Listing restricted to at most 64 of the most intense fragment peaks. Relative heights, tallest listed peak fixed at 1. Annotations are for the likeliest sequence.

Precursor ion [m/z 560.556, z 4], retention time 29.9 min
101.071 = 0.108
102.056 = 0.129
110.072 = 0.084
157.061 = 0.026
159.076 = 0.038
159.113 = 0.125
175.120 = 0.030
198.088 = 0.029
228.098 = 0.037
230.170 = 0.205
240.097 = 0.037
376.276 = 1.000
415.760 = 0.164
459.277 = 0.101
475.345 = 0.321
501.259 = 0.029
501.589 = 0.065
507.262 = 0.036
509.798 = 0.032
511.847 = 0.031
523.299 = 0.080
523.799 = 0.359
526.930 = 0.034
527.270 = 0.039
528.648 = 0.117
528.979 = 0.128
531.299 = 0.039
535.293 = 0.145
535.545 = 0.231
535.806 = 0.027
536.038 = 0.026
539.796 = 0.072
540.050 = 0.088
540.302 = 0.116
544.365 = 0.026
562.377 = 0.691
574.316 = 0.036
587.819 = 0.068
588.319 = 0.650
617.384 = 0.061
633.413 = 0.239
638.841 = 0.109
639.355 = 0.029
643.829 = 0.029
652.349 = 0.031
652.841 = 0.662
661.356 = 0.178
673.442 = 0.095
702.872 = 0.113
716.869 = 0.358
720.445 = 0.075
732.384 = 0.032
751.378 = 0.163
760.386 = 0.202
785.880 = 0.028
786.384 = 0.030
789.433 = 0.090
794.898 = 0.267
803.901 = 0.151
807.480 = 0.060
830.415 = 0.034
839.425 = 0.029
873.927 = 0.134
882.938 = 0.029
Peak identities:
376.276,y1 +K[+229.1629]
475.345,y2 +V
562.377,y3 +S
633.413,y4 +A
720.445,y5 +S
807.480,y6 +S
415.760,b3^2 +[+229.1629]-NEK[+229.1629]
459.277,b4^2 +S
523.799,b5^2 +E
588.319,b6^2 +E
652.841,b7^2 +E
716.869,b8^2 +Q
760.386,b9^2 +S
803.901,b10^2 +S
839.425,b11^2 +A
882.938,b12^2 +S
544.365,y3-18
751.378,b9-18^2
794.898,b10-18^2
830.415,b11-18^2
873.927,b12-18^2
159.076,int(SA)
101.071,Imm-Q
102.056,Imm-E
230.170,intact tag
Putative peptide: [+229.1629]-NEK[+229.1629]SEEEQSSASVK[+229.1629]
Reliability: confident
Alternatives: -
Modifications: a TMT 6/10/11-plex tag on the N-terminus, a TMT 6/10/11-plex tag on K3 and a TMT 6/10/11-plex tag on K14; Calculated mass: 2238.1948 Da; From protein: Heterogeneous nuclear ribonucleoproteins C1/C2 (Hnrnpc, Q9Z204); Location: 238-251; Measured neutral mass: 2238.195 Da; Residues the ladder does not order: N1-K3

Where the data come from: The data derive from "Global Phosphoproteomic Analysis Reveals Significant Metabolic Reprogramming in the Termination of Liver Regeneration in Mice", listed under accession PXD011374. The sample originates from Mus musculus. The digest was prepared with trypsin. Spectra from Q Exactive Plus, fragmentation method HCD.